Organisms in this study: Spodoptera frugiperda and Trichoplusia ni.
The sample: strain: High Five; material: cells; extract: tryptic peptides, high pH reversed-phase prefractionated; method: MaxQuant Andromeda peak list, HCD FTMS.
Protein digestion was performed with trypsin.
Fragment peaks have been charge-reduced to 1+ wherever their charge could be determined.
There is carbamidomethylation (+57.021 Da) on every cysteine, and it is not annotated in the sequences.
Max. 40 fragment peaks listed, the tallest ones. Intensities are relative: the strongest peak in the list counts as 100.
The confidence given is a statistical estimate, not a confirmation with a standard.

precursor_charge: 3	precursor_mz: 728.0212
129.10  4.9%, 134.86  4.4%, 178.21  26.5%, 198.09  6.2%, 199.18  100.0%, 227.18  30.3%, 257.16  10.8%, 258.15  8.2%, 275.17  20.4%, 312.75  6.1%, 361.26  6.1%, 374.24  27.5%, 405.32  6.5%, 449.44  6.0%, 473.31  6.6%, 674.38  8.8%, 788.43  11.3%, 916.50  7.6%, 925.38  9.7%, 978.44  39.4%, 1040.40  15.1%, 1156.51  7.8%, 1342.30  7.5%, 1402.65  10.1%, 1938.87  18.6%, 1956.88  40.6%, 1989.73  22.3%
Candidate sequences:
1) LITNNSHNGEADQNSNVVQK (0.90)
Chemical formula: C88H144N30O35
Monoisotopic mass: 2181.0410 Da
Error: +0.3 ppm
Share of listed intensity explained: 65%
Source protein: Protein MON2 homolog (LOC113498275, A0A7E5W0C2)
Protein's organism: Trichoplusia ni
Measured neutral mass: 2181.042 Da
Residues whose order the peaks leave open: T3-H7, N8-D12, S15-N16, Q19-K20
Peak labels: y2 at 275.17, y3 at 374.24, y4 at 473.31, y6 at 674.38, y7 at 788.43, y8 at 916.50, y13 at 1402.65, y18^2 at 978.44, b2 at 227.18, y1-H2O at 129.10, y2-H2O at 257.16, y2-NH3 at 258.15, y18-NH3 at 1938.87, a2 at 199.18